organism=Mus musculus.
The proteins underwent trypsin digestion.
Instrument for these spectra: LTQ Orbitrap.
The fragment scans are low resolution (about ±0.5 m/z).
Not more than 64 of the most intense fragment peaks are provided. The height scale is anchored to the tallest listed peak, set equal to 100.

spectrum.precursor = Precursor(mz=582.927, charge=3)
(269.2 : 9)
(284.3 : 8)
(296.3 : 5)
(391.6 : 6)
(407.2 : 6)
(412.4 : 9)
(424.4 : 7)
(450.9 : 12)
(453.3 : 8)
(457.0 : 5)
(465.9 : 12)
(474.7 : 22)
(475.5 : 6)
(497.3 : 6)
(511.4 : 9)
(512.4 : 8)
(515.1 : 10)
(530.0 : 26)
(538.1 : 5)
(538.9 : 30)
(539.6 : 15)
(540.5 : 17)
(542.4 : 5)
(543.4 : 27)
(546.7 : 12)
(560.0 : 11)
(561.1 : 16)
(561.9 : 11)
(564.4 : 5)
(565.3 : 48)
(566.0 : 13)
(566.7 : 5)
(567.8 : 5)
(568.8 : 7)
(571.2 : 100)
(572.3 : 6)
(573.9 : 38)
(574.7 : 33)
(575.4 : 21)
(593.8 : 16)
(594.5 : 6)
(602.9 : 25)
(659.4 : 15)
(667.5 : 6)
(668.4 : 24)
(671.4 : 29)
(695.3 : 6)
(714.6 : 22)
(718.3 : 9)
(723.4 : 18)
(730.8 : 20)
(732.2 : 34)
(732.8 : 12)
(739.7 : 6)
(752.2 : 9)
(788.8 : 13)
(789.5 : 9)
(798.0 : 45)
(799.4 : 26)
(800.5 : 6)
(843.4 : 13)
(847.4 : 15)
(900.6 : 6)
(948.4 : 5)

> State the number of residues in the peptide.
14 residues in total.

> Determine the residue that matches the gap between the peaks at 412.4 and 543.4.
Gap 131.0: methionine (M), residue mass 131.0.

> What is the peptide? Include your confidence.
  MHASYQETQQMQMK[+6.0201] - high, 99%

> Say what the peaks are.
798.0 b13^2, 732.2 b12^2, 538.9 b9^2, 671.4 y5, 543.4 y4, 799.4 y6, 530.0 b9-H2O^2, 602.9 b10^2, 668.4 b11^2, 474.7 b8^2, 723.4 b12-H2O^2, 593.8 b10-H2O^2, 847.4 b7, 539.6 y13^3, 659.4 b11-H2O^2, 450.9 y7^2, 465.9 b8-H2O^2, 515.1 y8^2, 412.4 y3, 718.3 b6, 269.2 b2, 284.3 y2, 424.4 b7^2, 800.5 y6 iso1, 900.6 y7, 948.4 b8

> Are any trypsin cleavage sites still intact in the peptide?
Zero.

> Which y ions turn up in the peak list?
y2, y3, y4, y5, y6, y7, y8 and y13.

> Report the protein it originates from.
Kinectin (Ktn1, Q61595), residues 397 to 410.

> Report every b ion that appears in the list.
b2, b6, b7, b8, b9, b10, b11, b12 and b13.